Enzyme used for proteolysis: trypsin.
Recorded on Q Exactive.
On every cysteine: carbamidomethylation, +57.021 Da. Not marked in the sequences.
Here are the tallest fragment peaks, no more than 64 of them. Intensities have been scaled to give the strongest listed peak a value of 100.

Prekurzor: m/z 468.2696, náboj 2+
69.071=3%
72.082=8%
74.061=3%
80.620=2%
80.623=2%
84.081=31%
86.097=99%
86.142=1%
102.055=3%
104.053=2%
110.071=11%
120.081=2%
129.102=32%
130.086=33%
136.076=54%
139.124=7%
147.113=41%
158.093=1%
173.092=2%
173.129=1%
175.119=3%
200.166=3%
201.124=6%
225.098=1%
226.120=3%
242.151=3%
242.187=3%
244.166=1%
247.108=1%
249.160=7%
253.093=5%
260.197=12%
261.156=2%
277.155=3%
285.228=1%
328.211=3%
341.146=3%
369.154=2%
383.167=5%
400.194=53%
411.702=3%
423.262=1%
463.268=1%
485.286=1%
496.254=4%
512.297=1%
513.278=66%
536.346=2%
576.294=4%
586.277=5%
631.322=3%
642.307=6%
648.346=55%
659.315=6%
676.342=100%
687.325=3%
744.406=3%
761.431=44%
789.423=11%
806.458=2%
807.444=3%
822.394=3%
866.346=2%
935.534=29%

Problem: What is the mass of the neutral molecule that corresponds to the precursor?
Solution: It is 934.525 Da, since (m/z − 1.00728) × 2 gives that value.

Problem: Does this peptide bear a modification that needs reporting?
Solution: Negative.

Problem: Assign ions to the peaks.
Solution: immonium K-NH3 84.08 | immonium L/I 86.10 | y1-H2O 129.10 | y1-NH3 130.09 | immonium Y 136.08 | y1 147.11 | y2-H2O 242.19 | LY-CO internal 249.16 | y2 260.20 | LY internal 277.16 | b4-NH3 383.17 | b4 400.19 | y3 423.26 | a5 485.29 | b5-NH3 496.25 | b5 513.28 | y4 536.35 | a6 648.35 | b6-NH3 659.32 | b6 676.34 | a7 761.43 | b7 789.42 | precursor 935.53

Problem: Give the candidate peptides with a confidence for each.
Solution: RAGDLYIK (0.99)